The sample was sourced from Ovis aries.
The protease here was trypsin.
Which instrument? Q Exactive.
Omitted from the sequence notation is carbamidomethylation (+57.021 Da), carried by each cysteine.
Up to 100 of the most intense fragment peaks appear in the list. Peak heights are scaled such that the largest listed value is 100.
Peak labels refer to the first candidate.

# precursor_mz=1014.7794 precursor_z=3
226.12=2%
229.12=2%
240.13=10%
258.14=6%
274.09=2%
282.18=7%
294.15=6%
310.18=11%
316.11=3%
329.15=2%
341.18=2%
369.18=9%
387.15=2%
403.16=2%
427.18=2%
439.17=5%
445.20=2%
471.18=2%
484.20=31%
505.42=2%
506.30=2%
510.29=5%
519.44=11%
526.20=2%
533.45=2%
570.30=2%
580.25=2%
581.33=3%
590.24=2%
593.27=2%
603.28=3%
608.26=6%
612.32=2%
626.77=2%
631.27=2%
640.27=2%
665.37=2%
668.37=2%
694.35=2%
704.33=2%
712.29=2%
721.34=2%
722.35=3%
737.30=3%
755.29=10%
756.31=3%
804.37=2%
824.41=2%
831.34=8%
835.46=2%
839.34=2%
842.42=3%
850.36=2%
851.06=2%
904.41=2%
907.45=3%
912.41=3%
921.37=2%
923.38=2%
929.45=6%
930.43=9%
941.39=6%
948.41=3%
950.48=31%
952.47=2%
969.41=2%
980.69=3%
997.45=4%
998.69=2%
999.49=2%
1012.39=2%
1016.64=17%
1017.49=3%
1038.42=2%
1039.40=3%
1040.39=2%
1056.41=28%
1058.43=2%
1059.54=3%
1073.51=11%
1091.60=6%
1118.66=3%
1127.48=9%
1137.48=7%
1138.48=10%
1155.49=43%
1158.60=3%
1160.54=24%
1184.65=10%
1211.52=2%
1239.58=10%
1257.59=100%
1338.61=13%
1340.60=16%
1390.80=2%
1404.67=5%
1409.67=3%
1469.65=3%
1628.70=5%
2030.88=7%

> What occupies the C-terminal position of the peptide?
It is lysine (K).

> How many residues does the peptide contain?
Length: 28 residues.

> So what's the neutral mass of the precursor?
3041.316 Da, from (m/z − 1.00728) × 3.

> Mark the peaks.
240.13 -> internal PAA, 310.18 -> y2, 316.11 -> internal AED, 329.15 -> internal PSGS, 369.18 -> internal PAAE, 387.15 -> internal AAED, 403.16 -> internal TWD, 439.17 -> b3, 484.20 -> internal PAAED, 510.29 -> y4, 526.20 -> b4, 581.33 -> y5, 626.77 -> b10 2+, 631.27 -> internal PAAEDF, 668.37 -> y6, 737.30 -> b6-H2O, 824.41 -> y8-H2O, 842.42 -> y8, 923.38 -> b7-H2O, 929.45 -> y9, 941.39 -> b7, 1038.42 -> b8-H2O, 1039.40 -> b8-NH3, 1056.41 -> b8, 1073.51 -> y11, 1137.48 -> b9-H2O, 1138.48 -> b9-NH3, 1155.49 -> b9, 1160.54 -> y12, 1239.58 -> y13-H2O, 1257.59 -> y13, 1404.67 -> y14

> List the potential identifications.
* WDHSQTWDVPAAEDFPSGSSSSSATVYK (99%)